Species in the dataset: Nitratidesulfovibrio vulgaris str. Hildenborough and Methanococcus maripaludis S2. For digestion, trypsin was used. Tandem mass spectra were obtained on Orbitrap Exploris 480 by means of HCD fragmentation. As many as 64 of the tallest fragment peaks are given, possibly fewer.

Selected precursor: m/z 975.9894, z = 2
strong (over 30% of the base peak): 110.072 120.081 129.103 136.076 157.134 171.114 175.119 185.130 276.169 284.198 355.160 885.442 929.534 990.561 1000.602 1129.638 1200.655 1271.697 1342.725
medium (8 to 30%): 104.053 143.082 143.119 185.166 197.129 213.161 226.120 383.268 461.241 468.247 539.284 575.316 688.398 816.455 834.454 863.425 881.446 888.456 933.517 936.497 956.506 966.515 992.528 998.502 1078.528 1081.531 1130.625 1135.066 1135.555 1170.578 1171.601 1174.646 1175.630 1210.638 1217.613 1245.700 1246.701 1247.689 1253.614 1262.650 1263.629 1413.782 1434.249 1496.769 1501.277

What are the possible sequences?
FDSGMAAAAEALQLAIDTR (confident, 99%)

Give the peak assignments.
175.119 y1+, 276.169 y2+, 575.316 y5+, 688.398 y6+, 816.455 y7+, 929.534 y8+, 1129.638 y10+, 1200.655 y11+, 1271.697 y12+, 1342.725 y13+, 1413.782 y14+, 104.053 imm. M, 120.081 imm. F
Probable co-eluting peptide: AVLVLGHMNPDTDSIIAAIGVADLMTKR (3+), giving 171.114 b2+, 284.198 b3+, 383.268 b4+, 834.454 y7+, 933.517 y8+, 1245.700 y12+